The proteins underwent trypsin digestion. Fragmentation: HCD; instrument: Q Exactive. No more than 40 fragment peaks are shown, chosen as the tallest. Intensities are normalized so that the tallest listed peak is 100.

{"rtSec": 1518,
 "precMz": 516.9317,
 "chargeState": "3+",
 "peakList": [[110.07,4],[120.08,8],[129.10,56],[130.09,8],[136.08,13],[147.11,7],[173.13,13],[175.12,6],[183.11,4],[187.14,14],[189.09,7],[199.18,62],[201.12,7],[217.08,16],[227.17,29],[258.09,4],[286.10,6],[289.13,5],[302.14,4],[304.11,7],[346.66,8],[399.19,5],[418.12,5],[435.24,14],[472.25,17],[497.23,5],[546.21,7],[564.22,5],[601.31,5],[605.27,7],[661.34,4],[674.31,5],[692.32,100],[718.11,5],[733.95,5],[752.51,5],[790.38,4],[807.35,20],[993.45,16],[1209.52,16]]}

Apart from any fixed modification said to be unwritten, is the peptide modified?
Yes, the peptide bears carbamidomethylation on C10 and carbamidomethylation on C11.

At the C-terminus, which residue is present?
The residue is lysine (K).

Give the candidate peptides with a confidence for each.
ILISESVDPC[Carbamidomethyl]C[Carbamidomethyl]KK (confident)

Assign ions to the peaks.
y1-H2O 129.10
y1-NH3 130.09
y1 147.11
int(IS-CO) 173.13
int(IS-H2O) 183.11
int(SE-CO) 189.09
a2 199.18
int(IS) 201.12
int(SE) 217.08
b2 227.17
int(PC[Carbamidomethyl]) 258.09
int(SES-H2O) 286.10
int(C[Carbamidomethyl]K) 289.13
int(SVD) 302.14
int(SES) 304.11
y5++ 346.66
int(SVDP) 399.19
int(PC[Carbamidomethyl]C[Carbamidomethyl]) 418.12
y3 435.24
y8++ 497.23
int(PC[Carbamidomethyl]C[Carbamidomethyl]K) 546.21
y10++ 605.27
y5 692.32
y6 807.35
y8 993.45
y10 1209.52

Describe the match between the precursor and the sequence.
The m/z calculates to 516.9302, so the error is +2.9 ppm.

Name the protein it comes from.
D-3-phosphoglycerate dehydrogenase (LOC106581777, A0A1S3NWB8), residues 9 to 21 (other genes whose proteins hold it: 1).

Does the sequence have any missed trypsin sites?
1 missed: after K12.